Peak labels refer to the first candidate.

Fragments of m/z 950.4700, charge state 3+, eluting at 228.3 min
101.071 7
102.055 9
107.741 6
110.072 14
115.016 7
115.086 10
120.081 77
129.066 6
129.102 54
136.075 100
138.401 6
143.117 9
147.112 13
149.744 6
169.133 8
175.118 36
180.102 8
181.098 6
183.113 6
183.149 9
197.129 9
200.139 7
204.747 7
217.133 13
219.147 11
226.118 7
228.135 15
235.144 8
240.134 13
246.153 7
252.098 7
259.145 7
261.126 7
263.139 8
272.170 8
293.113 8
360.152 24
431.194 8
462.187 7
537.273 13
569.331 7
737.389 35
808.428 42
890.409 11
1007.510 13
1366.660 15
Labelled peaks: {"175.118": "y1", "246.153": "y2", "537.273": "y4", "737.389": "y6", "808.428": "y7", "1007.510": "y9", "1366.660": "y12", "263.139": "b2", "360.152": "b3-NH3", "890.409": "b8-NH3", "235.144": "a2", "293.113": "YE internal", "101.071": "immonium Q", "102.055": "immonium E", "120.081": "immonium F", "136.075": "immonium Y"}
Leading candidate: YVNLGLC[Carbamidomethyl]SLVYEAPFDAQASLYQAR selected as M+1 [moderate]; alternatively YVN[Deamidated]LGLC[Carbamidomethyl]SLVYEAPFDAQASLYQAR [very low]
Either deamidation, or the instrument picked a heavier isotope.
From protein: Mitochondrial import inner membrane translocase subunit Tim29 (TIMM29, Q9BSF4)

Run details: Sample organism: Homo sapiens. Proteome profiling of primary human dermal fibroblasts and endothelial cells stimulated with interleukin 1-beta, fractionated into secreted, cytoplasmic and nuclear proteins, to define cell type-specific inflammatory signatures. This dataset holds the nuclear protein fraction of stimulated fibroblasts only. Conditions of this sample: material: fibroblast cells; treatment: interleukin 1-beta; extract: nuclear protein fraction; method: data-dependent LC-MS/MS, Q Exactive, label-free. The digesting enzyme was trypsin. Dissociation method: HCD.